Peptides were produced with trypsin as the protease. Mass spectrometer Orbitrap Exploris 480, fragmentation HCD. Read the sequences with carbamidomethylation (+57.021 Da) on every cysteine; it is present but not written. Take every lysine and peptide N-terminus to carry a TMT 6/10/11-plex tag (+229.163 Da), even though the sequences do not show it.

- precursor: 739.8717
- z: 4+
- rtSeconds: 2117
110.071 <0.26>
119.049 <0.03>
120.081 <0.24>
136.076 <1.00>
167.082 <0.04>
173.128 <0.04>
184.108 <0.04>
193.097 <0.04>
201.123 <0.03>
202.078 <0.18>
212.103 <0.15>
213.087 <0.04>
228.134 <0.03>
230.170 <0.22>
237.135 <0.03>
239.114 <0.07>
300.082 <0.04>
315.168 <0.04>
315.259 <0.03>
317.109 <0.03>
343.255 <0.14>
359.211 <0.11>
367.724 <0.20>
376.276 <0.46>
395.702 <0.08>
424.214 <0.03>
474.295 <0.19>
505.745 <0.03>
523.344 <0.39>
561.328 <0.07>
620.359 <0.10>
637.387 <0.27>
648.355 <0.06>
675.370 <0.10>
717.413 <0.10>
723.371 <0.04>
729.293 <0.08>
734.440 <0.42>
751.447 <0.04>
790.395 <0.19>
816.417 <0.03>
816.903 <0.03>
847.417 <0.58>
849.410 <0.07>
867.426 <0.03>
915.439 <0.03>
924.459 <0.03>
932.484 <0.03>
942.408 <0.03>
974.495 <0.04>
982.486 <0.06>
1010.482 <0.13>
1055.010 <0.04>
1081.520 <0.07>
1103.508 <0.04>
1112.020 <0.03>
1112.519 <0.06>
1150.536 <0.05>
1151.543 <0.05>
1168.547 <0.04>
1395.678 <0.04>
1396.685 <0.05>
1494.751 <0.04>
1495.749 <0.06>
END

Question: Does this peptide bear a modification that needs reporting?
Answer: The answer is no.

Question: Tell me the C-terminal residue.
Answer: Lysine (K).

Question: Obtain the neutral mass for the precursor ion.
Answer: 2955.458 Da, from (m/z − 1.00728) × 4.

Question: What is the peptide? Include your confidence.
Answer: {"LMSNDGYASLNVHTNFNDPNFK": "99%"}

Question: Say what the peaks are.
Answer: Imm-H 110.07, Imm-F 120.08, Imm-Y 136.08, internal SL-28 173.13, internal PN-28 184.11, internal SL 201.12, internal PN 212.10, internal DP 213.09, internal LN 228.13, intact tag 230.17, internal VH 237.14, internal HT 239.11, internal SLN 315.17, a1 315.26, internal SND 317.11, b1 343.26, y4-17^2 359.21, y4^2 367.72, y1 376.28, b2 474.30, y2 523.34, b3 561.33, y3-17 620.36, y3 637.39, b4 675.37, y4-17 717.41, y4 734.44, b5 790.40, b6 847.42, b15-17^2 915.44, a7 982.49, b7 1010.48, b8 1081.52, b18-17^2 1103.51, b18^2 1112.02, b18^2 13C 1112.52, b9-18 1150.54, b9-18 13C 1151.54, b9 1168.55, b11 1395.68, b11 13C 1396.69, b12 1494.75, b12 13C 1495.75

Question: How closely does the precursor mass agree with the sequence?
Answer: With a calculated m/z of 739.8720, the error comes to -0.5 ppm.

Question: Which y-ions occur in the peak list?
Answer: y1, y2, y3 and y4.

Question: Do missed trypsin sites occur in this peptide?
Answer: None present.

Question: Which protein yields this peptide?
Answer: TonB-dependent siderophore receptor (EU348_19685, A0A411DSC4, Chryseobacterium indologenes), residues 255 to 276.